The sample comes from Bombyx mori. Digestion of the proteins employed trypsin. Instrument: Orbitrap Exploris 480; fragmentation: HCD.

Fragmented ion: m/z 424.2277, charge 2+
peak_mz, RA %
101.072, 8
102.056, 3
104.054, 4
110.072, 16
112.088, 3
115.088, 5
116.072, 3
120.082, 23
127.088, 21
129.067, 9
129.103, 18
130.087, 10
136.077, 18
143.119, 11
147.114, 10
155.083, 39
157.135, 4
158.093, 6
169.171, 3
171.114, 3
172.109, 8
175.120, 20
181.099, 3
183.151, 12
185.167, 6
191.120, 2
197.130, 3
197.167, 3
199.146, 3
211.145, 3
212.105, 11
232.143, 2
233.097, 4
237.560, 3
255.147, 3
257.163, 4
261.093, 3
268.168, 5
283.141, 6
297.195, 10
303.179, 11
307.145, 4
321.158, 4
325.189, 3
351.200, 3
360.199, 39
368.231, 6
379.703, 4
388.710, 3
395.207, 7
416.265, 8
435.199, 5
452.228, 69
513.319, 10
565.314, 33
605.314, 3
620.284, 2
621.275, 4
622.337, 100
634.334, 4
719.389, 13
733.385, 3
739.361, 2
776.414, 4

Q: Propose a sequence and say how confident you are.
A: AGPGLGGYR - 0.99

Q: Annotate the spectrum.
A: 175.12 = y1, 395.21 = y3, 452.23 = y4, 565.31 = y5, 622.34 = y6, 719.39 = y7, 360.20 = y7++, 776.41 = y8, 388.71 = y8++, 129.07 = b2, 283.14 = b4, 158.09 = y1-NH3, 321.16 = y2-NH3, 435.20 = y4-NH3, 605.31 = y6-NH3, 101.07 = a2, 255.15 = a4, 127.09 = internal-GP-CO, 143.12 = internal-GL-CO, 155.08 = internal-GP, 171.11 = internal-GL, 212.11 = internal-GPG, 268.17 = internal-PGL, 325.19 = internal-GPGL, 112.09 = imm(R-NH3), 136.08 = imm(Y)